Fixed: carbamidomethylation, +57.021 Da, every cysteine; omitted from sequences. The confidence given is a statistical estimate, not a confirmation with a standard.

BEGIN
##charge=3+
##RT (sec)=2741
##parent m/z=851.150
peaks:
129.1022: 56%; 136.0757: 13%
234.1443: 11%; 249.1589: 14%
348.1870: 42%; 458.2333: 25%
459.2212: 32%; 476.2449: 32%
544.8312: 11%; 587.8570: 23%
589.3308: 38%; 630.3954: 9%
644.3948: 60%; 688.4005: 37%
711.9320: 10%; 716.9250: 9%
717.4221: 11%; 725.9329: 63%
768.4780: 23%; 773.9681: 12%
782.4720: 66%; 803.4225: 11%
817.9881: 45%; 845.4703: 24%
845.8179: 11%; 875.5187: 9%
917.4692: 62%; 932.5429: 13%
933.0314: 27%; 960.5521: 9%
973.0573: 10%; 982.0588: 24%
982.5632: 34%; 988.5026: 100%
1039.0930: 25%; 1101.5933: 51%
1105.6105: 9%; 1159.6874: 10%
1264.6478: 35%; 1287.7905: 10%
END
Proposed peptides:
* KAKSNRKLTFLYLANDVIQNSK (confidence 99%)
Modified residues: none; Theoretical neutral mass: 2550.4282 Da; Measured neutral mass: 2550.428 Da; Order not shown by the fragments: K1-F10, S21-K22
Peak annotations:
m/z 129.1022: y1-18
m/z 136.0757: Y immonium
m/z 234.1443: y2
m/z 348.1870: y3
m/z 458.2333: y4-18
m/z 459.2212: y4-17
m/z 476.2449: y4
m/z 587.8570: b10(2+)
m/z 589.3308: y5
m/z 644.3948: b11(2+)
m/z 688.4005: y6
m/z 716.9250: b12-18(2+)
m/z 717.4221: b12-17(2+)
m/z 725.9329: b12(2+)
m/z 773.9681: b13-17(2+)
m/z 782.4720: b13(2+)
m/z 803.4225: y7
m/z 817.9881: b14(2+)
m/z 845.4703: precursor-17(3+)
m/z 917.4692: y8
m/z 973.0573: b17-18(2+)
m/z 982.0588: b17(2+)
m/z 982.5632: b17(2+) iso1
m/z 988.5026: y9
m/z 1101.5933: y10
m/z 1264.6478: y11
m/z 1287.7905: b11

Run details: Species sampled: Homo sapiens. Digestion enzyme: trypsin. Fragmentation by HCD.